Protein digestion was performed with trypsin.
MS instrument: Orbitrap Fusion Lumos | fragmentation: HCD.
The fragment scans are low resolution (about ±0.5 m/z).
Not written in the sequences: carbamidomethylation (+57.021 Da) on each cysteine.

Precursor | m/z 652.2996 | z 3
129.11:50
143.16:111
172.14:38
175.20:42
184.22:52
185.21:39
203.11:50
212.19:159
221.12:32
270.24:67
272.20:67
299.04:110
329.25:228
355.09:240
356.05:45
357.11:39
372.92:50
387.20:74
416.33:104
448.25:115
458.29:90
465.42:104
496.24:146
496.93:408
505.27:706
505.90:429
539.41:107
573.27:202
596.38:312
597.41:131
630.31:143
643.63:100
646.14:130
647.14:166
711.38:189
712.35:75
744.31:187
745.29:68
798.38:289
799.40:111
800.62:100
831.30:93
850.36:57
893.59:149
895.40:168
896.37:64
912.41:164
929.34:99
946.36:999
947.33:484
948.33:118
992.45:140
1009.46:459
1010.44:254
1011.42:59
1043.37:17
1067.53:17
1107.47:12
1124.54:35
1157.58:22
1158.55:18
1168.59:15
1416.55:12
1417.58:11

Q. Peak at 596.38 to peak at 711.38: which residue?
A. Between the peaks lies a gap of 115.00, matching aspartate (D), for which the residue mass is 115.03.

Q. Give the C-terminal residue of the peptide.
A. Arginine (R).

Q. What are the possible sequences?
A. RTEADGNSDPNSDGPLGPR [confident, 99%]

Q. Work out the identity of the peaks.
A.
| m/z | ion |
|---|---|
| 175.20 | y(1) +R |
| 272.20 | y(2) +P |
| 329.25 | y(3) +G |
| 539.41 | y(5) +PL |
| 270.24 | y(5)(2+) |
| 596.38 | y(6) +G |
| 711.38 | y(7) +D |
| 798.38 | y(8) +S |
| 912.41 | y(9) +N |
| 1009.46 | y(10) +P |
| 505.27 | y(10)(2+) |
| 1124.54 | y(11) +D |
| 387.20 | b(3) +RTE |
| 458.29 | b(4) +A |
| 573.27 | b(5) +D |
| 630.31 | b(6) +G |
| 744.31 | b(7) +N |
| 372.92 | b(7)(2+) |
| 831.30 | b(8) +S |
| 416.33 | b(8)(2+) |
| 946.36 | b(9) +D |
| 1043.37 | b(10) +P |
| 1157.58 | b(11) +N |
| 1416.55 | b(14) +SDG |
| 895.40 | y(9)-NH3 |
| 992.45 | y(10)-NH3 |
| 496.24 | y(10)-H2O(2+) |
| 929.34 | b(9)-NH3 |
| 129.11 | a(1) |
| 597.41 | y(6) iso1 |
| 712.35 | y(7) iso1 |
| 745.29 | b(7) iso1 |
| 799.40 | y(8) iso1 |
| 896.37 | y(9)-NH3 iso1 |
| 947.33 | b(9) iso1 |
| 1010.44 | y(10) iso1 |
| 1158.55 | b(11) iso1 |
| 1417.58 | b(14) iso1 |

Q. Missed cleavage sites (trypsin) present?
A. 1, C-terminal to R1.

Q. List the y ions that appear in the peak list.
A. y1, y2, y3, y5, y6, y7, y8, y9, y10 and y11.